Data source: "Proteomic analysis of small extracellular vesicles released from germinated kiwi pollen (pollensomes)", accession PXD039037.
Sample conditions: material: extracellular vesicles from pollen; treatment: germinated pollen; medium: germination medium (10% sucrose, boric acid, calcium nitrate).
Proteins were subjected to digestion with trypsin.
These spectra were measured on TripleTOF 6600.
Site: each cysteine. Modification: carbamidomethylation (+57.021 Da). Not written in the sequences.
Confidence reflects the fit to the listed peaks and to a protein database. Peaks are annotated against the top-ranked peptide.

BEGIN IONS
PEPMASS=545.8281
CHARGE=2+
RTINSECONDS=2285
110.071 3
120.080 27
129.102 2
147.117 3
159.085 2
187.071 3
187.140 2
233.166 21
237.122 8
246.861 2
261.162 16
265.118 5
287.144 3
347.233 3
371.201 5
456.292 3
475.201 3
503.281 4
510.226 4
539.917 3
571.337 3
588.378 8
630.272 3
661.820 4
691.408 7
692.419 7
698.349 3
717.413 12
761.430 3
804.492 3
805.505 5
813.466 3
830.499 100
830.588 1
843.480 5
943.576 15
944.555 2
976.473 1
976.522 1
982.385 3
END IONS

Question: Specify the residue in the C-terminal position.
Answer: K, lysine.

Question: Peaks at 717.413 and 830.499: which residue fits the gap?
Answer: The residue mass of leucine or isoleucine (L/I) is 113.084, which matches the gap of 113.086.

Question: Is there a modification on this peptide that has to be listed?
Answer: No reportable modification.

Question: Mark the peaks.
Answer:
y3 +VTK	347.233
y5 +QL	588.378
y6 +E	717.413
y7 +L	830.499
y8 +L	943.576
b2 +FL	261.162
b4 +LE	503.281
b8	944.555
y1-H2O	129.102
y5-NH3	571.337
y7-NH3	813.466
a2	233.166
Imm-F	120.080

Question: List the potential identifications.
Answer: FLLEQLVTK
Assignment confidence: 0.99
Other candidates: nothing close